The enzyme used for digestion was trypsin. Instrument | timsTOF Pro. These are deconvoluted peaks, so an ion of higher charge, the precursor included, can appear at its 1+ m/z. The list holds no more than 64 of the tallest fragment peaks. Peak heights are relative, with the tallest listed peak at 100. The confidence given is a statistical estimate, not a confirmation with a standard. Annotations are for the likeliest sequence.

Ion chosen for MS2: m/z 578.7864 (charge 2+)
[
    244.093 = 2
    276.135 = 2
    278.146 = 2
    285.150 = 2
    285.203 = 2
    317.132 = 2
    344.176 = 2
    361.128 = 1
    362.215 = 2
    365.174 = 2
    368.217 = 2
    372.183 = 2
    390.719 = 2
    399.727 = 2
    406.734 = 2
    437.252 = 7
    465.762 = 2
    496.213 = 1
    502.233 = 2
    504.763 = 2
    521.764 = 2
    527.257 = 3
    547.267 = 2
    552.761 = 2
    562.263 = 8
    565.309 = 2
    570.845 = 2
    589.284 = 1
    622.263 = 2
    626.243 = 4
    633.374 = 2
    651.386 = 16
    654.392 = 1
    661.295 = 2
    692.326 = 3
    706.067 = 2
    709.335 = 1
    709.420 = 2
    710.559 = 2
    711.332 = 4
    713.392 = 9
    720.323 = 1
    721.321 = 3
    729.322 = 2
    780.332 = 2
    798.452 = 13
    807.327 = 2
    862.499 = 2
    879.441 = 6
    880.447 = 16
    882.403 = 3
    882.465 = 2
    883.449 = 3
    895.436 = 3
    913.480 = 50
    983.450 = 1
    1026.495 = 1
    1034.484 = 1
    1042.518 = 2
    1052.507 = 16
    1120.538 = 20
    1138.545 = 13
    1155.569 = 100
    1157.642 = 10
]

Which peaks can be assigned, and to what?
244.09,b2
399.73,y5^2+
437.25,y3
521.76,y7^2+
633.37,y4-H2O
651.39,y4
692.33,a5
720.32,b5
798.45,y5
913.48,y6
1042.52,y7

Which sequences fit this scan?
NEDFK[hydroxyisobutyryl]YVR
Posterior probability: 90%

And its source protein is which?
Pre-mRNA-splicing factor 38A (Prpf38a, Q4FK66), residues 93 to 100.

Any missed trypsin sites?
No site was missed.

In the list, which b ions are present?
b2 and b5.